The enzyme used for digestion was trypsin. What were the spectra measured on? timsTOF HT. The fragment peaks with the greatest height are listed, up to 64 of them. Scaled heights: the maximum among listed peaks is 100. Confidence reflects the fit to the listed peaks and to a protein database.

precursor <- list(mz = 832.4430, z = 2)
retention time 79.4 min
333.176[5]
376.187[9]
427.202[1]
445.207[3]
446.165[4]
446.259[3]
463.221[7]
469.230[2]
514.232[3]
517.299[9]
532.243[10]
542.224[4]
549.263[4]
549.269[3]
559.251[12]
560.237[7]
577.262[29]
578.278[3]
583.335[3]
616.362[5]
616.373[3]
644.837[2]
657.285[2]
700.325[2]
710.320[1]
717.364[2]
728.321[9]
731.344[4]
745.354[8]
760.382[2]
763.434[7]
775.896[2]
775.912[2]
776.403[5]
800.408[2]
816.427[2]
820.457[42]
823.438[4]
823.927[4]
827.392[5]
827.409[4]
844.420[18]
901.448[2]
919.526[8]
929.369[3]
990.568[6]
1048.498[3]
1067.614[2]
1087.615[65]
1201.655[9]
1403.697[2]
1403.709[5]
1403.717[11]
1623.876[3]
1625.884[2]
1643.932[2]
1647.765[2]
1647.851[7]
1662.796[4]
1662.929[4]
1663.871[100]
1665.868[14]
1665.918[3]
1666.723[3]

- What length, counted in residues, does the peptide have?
  It contains 16 residues.

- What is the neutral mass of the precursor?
  In daltons, 1662.871, from (m/z − 1.00728) × 2.

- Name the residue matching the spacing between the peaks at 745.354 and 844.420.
  A difference of 99.066 is observed; it matches valine (V), residue mass 99.068.

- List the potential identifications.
  IFDSNPAVGFVALGEK
Confidence: very high, 99%
Close rivals: none found

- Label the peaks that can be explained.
  1663.871  prec
1087.615  y11
820.457  y8
577.262  b5
844.420  b8
559.251  b5-H2O
1403.717  y14
376.187  b3
728.321  b7-NH3
1201.655  y12
517.299  y5
919.526  y9
745.354  b7
763.434  y7
560.237  b5-NH3
463.221  b4
990.568  y10
827.392  b8-NH3
616.362  y6
333.176  y3
823.927  prec-NH3++
823.438  prec-H2O++
446.259  y4
445.207  b4-H2O
549.269  a5
1048.498  b10
657.285  b6-NH3
816.427  a8
901.448  b9
775.896  y15++

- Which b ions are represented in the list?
  b3, b4, b5, b7, b8, b9 and b10.

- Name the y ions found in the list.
  y3, y4, y5, y6, y7, y8, y9, y10, y11, y12, y14 and y15.